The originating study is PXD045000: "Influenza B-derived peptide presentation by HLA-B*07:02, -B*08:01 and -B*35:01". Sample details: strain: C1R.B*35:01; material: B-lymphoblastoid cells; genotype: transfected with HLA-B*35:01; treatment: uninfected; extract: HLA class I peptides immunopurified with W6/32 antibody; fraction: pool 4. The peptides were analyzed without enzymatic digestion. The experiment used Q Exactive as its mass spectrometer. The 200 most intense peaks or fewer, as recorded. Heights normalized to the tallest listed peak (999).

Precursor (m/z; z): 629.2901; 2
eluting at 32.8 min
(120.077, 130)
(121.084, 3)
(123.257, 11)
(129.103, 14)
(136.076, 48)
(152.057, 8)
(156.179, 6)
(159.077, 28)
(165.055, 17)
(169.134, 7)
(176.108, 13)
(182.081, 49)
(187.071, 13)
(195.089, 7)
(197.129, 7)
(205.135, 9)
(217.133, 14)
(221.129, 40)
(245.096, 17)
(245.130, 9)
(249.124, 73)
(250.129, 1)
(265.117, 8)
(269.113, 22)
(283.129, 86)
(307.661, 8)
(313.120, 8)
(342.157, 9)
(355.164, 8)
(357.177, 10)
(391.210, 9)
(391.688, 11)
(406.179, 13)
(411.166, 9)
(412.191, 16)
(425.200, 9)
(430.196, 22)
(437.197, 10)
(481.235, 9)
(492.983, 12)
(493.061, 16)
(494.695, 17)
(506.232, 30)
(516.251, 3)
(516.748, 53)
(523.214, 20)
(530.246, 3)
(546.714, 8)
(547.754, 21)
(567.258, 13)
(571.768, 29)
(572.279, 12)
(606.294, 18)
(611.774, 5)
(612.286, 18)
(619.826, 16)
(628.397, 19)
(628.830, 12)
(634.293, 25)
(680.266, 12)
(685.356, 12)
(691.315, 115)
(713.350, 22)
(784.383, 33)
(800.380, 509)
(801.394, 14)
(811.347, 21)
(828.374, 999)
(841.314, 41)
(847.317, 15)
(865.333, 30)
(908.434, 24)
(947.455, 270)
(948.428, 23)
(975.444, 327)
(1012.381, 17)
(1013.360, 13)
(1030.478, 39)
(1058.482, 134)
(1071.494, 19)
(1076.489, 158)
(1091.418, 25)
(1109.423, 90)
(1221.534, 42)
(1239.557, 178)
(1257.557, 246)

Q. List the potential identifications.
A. DAYRQGHFTY, 99%

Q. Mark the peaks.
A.
ion	m/z
Y immonium	136.08
a2	159.08
y1	182.08
b2	187.07
int GH	195.09
int FT-CO	221.13
int FT	249.12
int FT iso1	250.13
y2-H2O	265.12
y2	283.13
int GHF	342.16
int AYR	391.21
b7-NH3 2+	406.18
y3-H2O	412.19
y3	430.20
b4	506.23
y4	567.26
y9 2+	571.77
a5	606.29
b5	634.29
b6	691.32
a7	800.38
b7-NH3	811.35
b7	828.37
y7	908.43
b8	975.44
b9-H2O	1058.48
y8	1071.49
b9	1076.49
p	1257.56

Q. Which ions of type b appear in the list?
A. b2, b4, b5, b6, b7, b8 and b9.

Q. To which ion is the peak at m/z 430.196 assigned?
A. The peak at m/z 430.196 is the ion y3, which here means the last 3 residues (FTY), charge 1+.

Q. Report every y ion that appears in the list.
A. y1, y2, y3, y4, y7, y8 and y9.